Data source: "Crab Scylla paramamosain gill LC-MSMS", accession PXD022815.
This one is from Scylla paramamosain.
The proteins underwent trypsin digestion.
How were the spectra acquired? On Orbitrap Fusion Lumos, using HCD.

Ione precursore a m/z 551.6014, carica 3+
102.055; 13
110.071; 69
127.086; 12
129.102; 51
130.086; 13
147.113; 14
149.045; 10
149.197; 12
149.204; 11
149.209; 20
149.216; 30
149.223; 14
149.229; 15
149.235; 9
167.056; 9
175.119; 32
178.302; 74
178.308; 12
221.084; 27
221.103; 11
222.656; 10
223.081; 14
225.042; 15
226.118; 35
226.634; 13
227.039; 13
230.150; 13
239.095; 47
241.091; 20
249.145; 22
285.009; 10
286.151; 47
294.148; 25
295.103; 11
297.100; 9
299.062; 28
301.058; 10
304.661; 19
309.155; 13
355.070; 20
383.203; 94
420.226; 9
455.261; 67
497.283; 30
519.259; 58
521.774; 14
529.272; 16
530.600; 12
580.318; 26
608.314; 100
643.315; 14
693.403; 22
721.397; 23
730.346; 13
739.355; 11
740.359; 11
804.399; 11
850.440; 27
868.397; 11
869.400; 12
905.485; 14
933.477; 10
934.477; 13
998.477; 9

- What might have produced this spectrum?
  REPPQIEM(ox)HPQM(ox)K
Assignment confidence: 99%

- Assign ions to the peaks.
  imm(E) 102.055
imm(H) 110.071
y1-H2O 129.102
y1-NH3 130.086
y1 147.113
y2-CH4SO 230.150
b2 286.151
y2 294.148
b5++ 304.661
b3 383.203
y4-CH4SO 455.261
y4 519.259
a5 580.318
b5 608.314
a6 693.403
b6 721.397
y6-CH4SO 739.355
b7 850.440
y7-CH4SO 868.397
y7-CH4SO M+1 869.400
b8-CH4SO 933.477

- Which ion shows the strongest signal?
  The peak at m/z 608.314 comes from b5, that is, the first 5 residues (REPPQ), charge 1+.

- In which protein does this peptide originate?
  Basement membrane-specific heparan sulfate proteoglycan core protein (O3P69_003490, A0AAW0UMJ9), residues 1385 to 1397.